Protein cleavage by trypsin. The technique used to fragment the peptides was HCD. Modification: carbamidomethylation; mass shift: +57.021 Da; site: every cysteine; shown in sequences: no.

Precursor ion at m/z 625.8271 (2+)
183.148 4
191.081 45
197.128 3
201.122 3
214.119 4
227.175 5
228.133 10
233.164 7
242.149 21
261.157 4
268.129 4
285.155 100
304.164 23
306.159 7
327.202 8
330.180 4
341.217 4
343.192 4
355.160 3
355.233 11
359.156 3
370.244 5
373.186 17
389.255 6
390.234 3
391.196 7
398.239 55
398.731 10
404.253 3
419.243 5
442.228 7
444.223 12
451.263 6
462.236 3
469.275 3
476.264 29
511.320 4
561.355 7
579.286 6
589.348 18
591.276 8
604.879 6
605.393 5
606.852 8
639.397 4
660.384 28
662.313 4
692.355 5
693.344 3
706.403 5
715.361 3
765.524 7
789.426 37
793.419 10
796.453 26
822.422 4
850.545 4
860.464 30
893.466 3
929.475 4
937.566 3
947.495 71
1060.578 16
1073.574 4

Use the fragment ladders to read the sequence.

From precursor m/z 625.8271 and charge 2+, the neutral mass comes to 1249.640 Da.

y fragments, read from the C-terminus, starting with one water and one proton (19.018):
y2 306.159: +287.141 = a mass that would fit M + R, or T + W
y3 419.243: +113.084 = L/I
y4 476.264: +57.021 = G
y5 589.348: +113.084 = L/I
y6 660.384: +71.036 = A
y7 789.426: +129.042 = E
y8 860.464: +71.038 = A
y9 947.495: +87.031 = S
y10 1060.578: +113.083 = L/I
Between the last y ion and the whole peptide (MH+): 190.07 = F with the terminal +43.01

b series | from N-terminus | start H+ (1.007):
b1 191.081: +190.074 = F with the terminal +43.01
b2 304.164: +113.083 = L/I
b3 391.196: +87.032 = S
b4 462.236: +71.040 = A
b5 591.276: +129.040 = E
b6 662.313: +71.037 = A

Reading, N- to C-terminus: [Carbamyl]-FLSAEALGL[287.141] (unresolved stretches are given as masses). Each L may be isoleucine.

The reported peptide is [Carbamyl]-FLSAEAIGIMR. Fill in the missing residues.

287.141 = MR (calculated 287.142)
The peptide's calculated mass is 1249.649 Da.

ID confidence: secure, 99%
Explained peaks:
191.081  b1
201.122  LS internal
242.149  AIG internal
304.164  b2
306.159  y2
355.233  AIGI internal
359.156  SAEA internal
373.186  b3-H2O
391.196  b3
419.243  y3
444.223  b4-H2O
462.236  b4
476.264  y4
589.348  y5
591.276  b5
660.384  y6
662.313  b6
789.426  y7
860.464  y8
947.495  y9
1060.578  y10